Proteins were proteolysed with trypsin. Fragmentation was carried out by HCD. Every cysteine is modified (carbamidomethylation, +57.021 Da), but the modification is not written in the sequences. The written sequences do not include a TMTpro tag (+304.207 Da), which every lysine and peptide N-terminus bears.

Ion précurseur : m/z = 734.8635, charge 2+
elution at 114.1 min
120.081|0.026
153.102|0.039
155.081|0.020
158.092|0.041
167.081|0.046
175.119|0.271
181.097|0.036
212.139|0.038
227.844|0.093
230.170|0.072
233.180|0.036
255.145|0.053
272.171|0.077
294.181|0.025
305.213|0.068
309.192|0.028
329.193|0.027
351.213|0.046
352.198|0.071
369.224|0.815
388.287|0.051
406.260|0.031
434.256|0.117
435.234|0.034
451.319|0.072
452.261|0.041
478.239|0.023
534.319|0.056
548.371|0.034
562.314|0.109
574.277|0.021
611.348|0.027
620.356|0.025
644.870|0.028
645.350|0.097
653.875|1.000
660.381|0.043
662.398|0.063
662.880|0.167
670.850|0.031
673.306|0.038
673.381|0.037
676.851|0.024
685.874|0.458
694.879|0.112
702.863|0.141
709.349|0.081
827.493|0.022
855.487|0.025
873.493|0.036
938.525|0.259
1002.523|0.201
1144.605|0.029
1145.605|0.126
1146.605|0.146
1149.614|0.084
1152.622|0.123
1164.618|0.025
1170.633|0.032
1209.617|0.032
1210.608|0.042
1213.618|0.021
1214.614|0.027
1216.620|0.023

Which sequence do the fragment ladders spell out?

In neutral form, the 2+ precursor at m/z 734.8635 has a mass of 1467.712 Da.

Here is the y series, read from the C-terminus and starting from water plus a proton (19.018):
y1 175.119: +156.101 = R
y2 272.171: +97.052 = P
y3 369.224: +97.053 = P
MH+ minus the last y ion: 1099.50 = a gap, left open

b ions read from the N-terminal end; the starting point is a proton (1.007):
b1 434.256: +433.249 = E with the terminal +304.21
b2 562.314: +128.058 = Q
b3 709.349: +147.035 = M(+15.99)

Across the two ladders, b 709.349 to the complement of y 369.224: 391.15 = a gap, left open

These singly charged ions give only part of the sequence: EQM[Oxidation]<391.15>PPR.

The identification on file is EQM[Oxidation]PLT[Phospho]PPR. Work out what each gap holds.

The gap of 391.15 is PLT[Phospho], calculated 391.151.
Total: 1467.712 Da calculated, 1467.712 Da from the precursor.

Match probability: 99%
Labelled peaks: 175.119 (y1), 272.171 (y2), 369.224 (y3), 434.256 (b1), 562.314 (b2), 709.349 (b3), 158.092 (y1-NH3), 255.145 (y2-NH3), 351.213 (y3-H2O), 352.198 (y3-NH3), 452.261 (y4-H3PO4), 662.398 (y6-H3PO4), 645.350 (b3-CH4SO), 855.487 (b5-CH4SO), 1002.523 (b6-H3PO4), 406.260 (a1), 534.319 (a2), 685.874 (precursor-H3PO4++), 702.863 (precursor-CH4SO++), 305.213 (intact tag)